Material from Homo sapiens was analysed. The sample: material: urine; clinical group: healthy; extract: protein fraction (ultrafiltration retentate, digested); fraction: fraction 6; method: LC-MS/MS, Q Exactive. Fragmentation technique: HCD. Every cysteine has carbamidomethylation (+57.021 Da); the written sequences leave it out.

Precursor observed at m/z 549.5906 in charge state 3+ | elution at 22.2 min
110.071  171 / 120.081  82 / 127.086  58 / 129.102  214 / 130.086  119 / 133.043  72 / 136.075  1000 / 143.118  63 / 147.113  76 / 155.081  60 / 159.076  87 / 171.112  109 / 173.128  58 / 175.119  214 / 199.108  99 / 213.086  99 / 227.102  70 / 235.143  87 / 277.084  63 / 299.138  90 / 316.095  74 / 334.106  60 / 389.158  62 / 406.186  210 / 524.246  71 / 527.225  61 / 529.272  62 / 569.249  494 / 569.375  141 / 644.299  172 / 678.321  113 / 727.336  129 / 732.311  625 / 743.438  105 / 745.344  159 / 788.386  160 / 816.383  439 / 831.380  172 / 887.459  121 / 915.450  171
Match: [Carbamyl]-LRSEDTAVYYCAR
Estimated confidence: 99%
Molecular formula: C69H107N21O24S
Theoretical neutral mass: 1645.7519 Da
Error: -1.1 ppm
Precursor neutral mass: 1645.750 Da
Order taken from the database: L1-E4, C11-A12
Explained peaks: 175.12 y1; 406.19 y3; 569.25 y4; 732.31 y5; 831.38 y6; 529.27 b4; 644.30 b5; 745.34 b6; 816.38 b7; 915.45 b8; 389.16 y3-NH3; 727.34 b6-H2O; 129.10 a1; 788.39 a7; 887.46 a8; 143.12 internal AV-CO; 171.11 internal AV; 133.04 immonium C(cam); 136.08 immonium Y